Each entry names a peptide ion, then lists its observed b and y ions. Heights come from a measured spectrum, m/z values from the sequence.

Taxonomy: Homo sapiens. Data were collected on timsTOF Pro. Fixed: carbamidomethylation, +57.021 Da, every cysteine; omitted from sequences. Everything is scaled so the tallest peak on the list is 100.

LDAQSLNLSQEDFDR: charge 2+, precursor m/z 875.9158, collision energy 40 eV
m=300.155;h=70 b3
m=428.214;h=51 b4
m=437.214;h=69 y3
m=515.246;h=92 b5
m=552.241;h=59 y4
m=628.330;h=54 b6
m=681.284;h=44 y5
m=742.373;h=91 b7
m=809.342;h=76 y6
m=855.457;h=39 b8
m=896.374;h=100 y7
m=942.489;h=67 b9
m=1009.458;h=64 y8
m=1070.548;h=6 b10
m=1123.501;h=45 y9
m=1236.585;h=47 y10
m=1323.618;h=8 y11

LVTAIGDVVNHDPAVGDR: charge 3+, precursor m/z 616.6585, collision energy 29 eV
m=614.326;h=100 y6
m=647.313;h=7 y12²⁺
m=675.823;h=53 y13²⁺
m=729.353;h=31 y7
m=818.408;h=54 y16²⁺
m=980.454;h=36 y9
m=1079.523;h=38 y10

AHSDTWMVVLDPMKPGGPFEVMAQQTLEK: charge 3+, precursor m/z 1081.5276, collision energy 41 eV
m=490.287;h=66 y4
m=512.210;h=98 b5
m=816.409;h=48 y15²⁺
m=829.330;h=34 b7
m=928.398;h=65 b8
m=1027.467;h=100 b9
m=1052.016;h=65 y19²⁺
m=1108.558;h=65 y20²⁺
m=1207.627;h=58 y22²⁺
m=1255.578;h=52 b11

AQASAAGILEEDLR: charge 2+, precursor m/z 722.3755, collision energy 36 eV
m=271.140;h=88 b3
m=500.246;h=83 b6
m=532.273;h=80 y4
m=661.315;h=68 y5
m=774.399;h=63 y6
m=887.483;h=72 y7
m=944.505;h=71 y8
m=1015.542;h=71 y9
m=1173.611;h=100 y11
m=1244.648;h=48 y12
m=1269.632;h=52 b13

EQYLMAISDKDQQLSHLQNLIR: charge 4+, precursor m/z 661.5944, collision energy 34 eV
m=447.269;h=45 y7²⁺
m=515.330;h=30 y4
m=547.327;h=39 y9²⁺
m=643.389;h=30 y5
m=675.386;h=34 y11²⁺
m=732.900;h=54 y12²⁺
m=756.473;h=88 y6
m=796.947;h=30 y13²⁺
m=854.460;h=30 y14²⁺
m=893.532;h=25 y7
m=897.977;h=100 y15²⁺
m=954.518;h=51 y16²⁺
m=980.564;h=52 y8
m=990.037;h=54 y17²⁺
m=1055.557;h=34 y18²⁺
m=1093.648;h=55 y9

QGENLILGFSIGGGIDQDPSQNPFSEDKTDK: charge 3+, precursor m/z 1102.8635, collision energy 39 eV
m=262.140;h=74 y2
m=315.130;h=100 b3
m=542.257;h=64 b5
m=655.341;h=32 b6
m=746.849;h=61 y13²⁺
m=768.425;h=52 b7
m=822.384;h=60 y7
m=868.392;h=95 y15²⁺
m=972.515;h=38 b9
m=982.448;h=62 y17²⁺
m=1059.547;h=42 b10
m=1066.505;h=62 y9
m=1067.980;h=88 y20²⁺
m=1124.522;h=81 y21²⁺
m=1168.038;h=55 y22²⁺
m=1270.083;h=94 y24²⁺
m=1326.625;h=42 y25²⁺
m=1496.730;h=18 y28²⁺

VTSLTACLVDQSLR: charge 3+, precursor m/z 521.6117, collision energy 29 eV
m=201.123;h=86 b2
m=502.287;h=70 b5
m=503.294;h=61 y4
m=573.324;h=41 b6
m=618.321;h=89 y5
m=717.389;h=100 y6
m=733.355;h=38 b7
m=830.473;h=46 y7
m=945.507;h=50 b9
m=990.504;h=51 y8
m=1162.589;h=48 y10

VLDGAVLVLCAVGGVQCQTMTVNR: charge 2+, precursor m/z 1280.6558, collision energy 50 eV
m=388.230;h=69 y3
m=489.278;h=91 y4
m=555.314;h=67 b6
m=620.318;h=68 y5
m=668.398;h=29 b7
m=721.366;h=52 y6
m=767.466;h=81 b8
m=880.550;h=21 b9
m=1009.455;h=57 y8
m=1040.581;h=70 b10
m=1111.618;h=100 b11
m=1449.694;h=52 y13

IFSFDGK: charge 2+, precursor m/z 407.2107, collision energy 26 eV
m=204.134;h=41 y2
m=319.161;h=77 y3
m=466.230;h=84 y4
m=553.262;h=100 y5
m=700.330;h=65 y6